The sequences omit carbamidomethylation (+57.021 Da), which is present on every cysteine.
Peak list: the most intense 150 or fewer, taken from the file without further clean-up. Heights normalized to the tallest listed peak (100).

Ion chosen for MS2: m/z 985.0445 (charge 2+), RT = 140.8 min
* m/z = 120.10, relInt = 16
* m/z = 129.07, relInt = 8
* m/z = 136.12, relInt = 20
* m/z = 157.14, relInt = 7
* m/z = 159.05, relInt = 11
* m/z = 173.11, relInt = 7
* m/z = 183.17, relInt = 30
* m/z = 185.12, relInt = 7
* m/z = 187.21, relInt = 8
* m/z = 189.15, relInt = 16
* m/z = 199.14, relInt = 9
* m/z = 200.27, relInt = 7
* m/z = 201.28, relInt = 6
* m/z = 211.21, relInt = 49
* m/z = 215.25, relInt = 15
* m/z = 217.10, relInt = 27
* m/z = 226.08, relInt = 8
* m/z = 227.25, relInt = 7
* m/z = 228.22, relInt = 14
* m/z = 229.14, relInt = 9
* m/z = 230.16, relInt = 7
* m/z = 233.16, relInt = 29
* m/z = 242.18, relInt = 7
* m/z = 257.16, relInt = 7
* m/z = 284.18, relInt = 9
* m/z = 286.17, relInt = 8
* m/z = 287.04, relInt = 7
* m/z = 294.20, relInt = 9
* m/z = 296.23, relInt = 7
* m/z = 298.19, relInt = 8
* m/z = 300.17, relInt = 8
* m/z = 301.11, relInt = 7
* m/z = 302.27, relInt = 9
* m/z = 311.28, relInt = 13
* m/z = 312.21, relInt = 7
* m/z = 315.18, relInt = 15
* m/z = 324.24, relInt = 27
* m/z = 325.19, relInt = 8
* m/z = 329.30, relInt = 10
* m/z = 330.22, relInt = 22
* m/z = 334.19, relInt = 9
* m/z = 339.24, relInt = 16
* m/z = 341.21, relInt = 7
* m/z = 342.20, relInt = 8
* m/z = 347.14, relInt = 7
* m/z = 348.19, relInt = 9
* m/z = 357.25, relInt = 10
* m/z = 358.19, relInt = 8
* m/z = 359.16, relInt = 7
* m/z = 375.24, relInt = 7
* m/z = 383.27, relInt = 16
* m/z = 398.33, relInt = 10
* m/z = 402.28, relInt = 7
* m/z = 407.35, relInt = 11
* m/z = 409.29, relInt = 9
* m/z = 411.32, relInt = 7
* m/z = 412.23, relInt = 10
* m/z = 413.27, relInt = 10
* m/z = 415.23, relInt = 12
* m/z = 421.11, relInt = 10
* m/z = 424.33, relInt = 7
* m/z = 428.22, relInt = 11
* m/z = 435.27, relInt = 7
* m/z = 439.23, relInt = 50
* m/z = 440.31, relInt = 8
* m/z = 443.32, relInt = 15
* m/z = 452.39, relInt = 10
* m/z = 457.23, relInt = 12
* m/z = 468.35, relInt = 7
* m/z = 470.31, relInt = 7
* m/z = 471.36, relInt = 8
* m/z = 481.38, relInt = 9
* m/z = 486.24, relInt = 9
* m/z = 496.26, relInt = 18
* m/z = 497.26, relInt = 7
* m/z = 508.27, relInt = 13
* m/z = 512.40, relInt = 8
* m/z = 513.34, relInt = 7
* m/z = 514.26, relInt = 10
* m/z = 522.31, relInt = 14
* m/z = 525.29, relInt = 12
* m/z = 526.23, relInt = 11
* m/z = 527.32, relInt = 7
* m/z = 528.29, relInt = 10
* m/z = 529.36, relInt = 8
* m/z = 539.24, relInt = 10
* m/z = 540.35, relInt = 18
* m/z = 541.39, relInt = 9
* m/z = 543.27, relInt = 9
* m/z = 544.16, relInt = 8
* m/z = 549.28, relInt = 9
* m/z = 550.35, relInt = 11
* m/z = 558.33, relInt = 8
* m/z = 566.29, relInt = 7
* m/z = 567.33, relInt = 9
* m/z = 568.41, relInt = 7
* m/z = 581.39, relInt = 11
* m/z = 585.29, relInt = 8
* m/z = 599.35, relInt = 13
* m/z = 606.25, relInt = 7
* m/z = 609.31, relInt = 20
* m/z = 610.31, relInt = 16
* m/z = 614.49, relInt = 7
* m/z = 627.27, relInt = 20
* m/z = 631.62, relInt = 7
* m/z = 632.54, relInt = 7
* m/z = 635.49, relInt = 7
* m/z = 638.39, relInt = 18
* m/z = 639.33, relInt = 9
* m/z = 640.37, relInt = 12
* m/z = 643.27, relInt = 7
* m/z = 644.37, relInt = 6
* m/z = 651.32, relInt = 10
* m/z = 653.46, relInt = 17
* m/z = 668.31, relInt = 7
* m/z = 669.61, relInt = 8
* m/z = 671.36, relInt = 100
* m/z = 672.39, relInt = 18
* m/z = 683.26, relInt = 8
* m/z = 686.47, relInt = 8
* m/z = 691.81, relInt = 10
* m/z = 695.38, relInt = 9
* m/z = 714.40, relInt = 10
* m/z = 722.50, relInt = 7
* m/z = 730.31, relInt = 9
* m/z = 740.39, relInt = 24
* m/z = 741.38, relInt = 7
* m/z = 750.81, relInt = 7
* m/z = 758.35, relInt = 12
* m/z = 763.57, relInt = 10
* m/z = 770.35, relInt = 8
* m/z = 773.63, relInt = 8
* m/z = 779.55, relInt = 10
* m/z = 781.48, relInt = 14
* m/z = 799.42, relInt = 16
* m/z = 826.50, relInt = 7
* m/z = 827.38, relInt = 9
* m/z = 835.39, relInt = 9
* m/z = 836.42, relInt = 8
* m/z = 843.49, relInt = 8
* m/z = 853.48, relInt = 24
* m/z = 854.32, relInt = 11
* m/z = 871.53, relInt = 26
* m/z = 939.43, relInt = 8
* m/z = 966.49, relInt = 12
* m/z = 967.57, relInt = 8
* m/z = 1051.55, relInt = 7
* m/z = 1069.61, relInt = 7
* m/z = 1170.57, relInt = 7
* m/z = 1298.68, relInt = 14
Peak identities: 159.05 (imm. W) | 228.22 (b3) | 233.16 (y2) | 329.30 (b4) | 348.19 (y3) | 439.23 (b5-18) | 457.23 (b5) | 486.24 (a6) | 496.26 (b6-18) | 514.26 (b6) | 599.35 (a7) | 609.31 (b7-18) | 627.27 (b7) | 671.36 (y6) | 672.39 (y6+i) | 730.31 (a8) | 740.39 (b8-18) | 758.35 (b8) | 799.42 (y7) | 853.48 (b9-18) | 854.32 (b9-18+i) | 871.53 (b9) | 966.49 (b10-18) | 967.57 (b10-18+i) | 1170.57 (b11) | 1298.68 (b12)
Putative peptide: GGLTQGLMLLWQPLIDTL
Confidence in the match: 99%
Modified residues: none | Calculated mass: 1968.0754 Da | Share of listed intensity explained: 29% | Measured neutral mass: 1968.074 Da

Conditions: The origin of the sample is Salmonella phage SPN3US. Sample details: material: cells; medium: M9CA medium with glucose. Proteins were digested with trypsin. Recorded on Orbitrap Fusion Lumos. Fragment masses are of low resolution, good to about 0.5 m/z.